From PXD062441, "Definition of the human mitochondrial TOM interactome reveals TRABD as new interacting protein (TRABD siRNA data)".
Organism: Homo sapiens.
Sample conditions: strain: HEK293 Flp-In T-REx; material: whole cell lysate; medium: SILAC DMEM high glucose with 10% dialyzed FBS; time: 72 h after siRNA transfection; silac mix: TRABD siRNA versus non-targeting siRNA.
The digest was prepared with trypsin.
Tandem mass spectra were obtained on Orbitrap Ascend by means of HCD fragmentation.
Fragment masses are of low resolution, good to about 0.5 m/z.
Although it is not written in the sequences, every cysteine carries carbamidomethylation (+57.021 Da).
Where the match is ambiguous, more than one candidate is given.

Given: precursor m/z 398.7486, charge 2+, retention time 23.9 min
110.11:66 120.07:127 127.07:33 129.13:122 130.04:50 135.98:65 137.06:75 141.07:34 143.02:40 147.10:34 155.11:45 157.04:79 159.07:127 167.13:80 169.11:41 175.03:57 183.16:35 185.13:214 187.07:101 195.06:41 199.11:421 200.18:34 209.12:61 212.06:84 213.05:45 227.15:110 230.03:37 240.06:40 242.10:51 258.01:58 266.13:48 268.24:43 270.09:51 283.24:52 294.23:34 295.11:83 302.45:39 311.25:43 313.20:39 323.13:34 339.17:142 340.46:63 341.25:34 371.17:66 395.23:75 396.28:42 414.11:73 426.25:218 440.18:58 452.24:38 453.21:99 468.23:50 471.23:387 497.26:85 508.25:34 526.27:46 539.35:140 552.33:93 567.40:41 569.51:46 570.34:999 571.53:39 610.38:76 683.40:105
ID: LIVGTAGR[Label:13C(6)15N(4)]
Match confidence: 99%
Runners-up: none found
Modified residues: a heavy SILAC label on R8
Elemental formula: C28[13C]6H63N7[15N]4O10
Theoretical neutral mass: 795.4842 Da
Precursor mass error: -2.0 ppm
Share of listed intensity explained: 47%
Bonds covered: 6 of 7
Protein: Mitotic checkpoint protein BUB3 (BUB3, O43684)
Order taken from the database: G4-T5
Labelled peaks:
110.11 66 ?
120.07 127 ?
127.07 33 ?
129.13 122 ?
130.04 50 ?
135.98 65 ?
137.06 75 ?
141.07 34 ?
143.02 40 ?
147.10 34 ?
155.11 45 ?
157.04 79 ?
159.07 127 ?
167.13 80 y1-H2O
169.11 41 ?
175.03 57 ?
183.16 35 ?
185.13 214 y1
187.07 101 ?
195.06 41 ?
199.11 421 a2
200.18 34 ?
209.12 61 b2-H2O
212.06 84 ?
213.05 45 ?
227.15 110 b2
230.03 37 ?
240.06 40 ?
242.10 51 y2
258.01 58 ?
266.13 48 ?
268.24 43 ?
270.09 51 ?
283.24 52 ?
294.23 34 ?
295.11 83 y3-H2O
302.45 39 ?
311.25 43 ?
313.20 39 y3
323.13 34 ?
339.17 142 ?
340.46 63 ?
341.25 34 ?
371.17 66 ?
395.23 75 ?
396.28 42 ?
414.11 73 ?
426.25 218 ?
440.18 58 ?
452.24 38 ?
453.21 99 y5-H2O
468.23 50 ?
471.23 387 y5
497.26 85 ?
508.25 34 ?
526.27 46 ?
539.35 140 ?
552.33 93 y6-H2O
567.40 41 ?
569.51 46 ?
570.34 999 y6
571.53 39 y6 isotope
610.38 76 ?
683.40 105 y7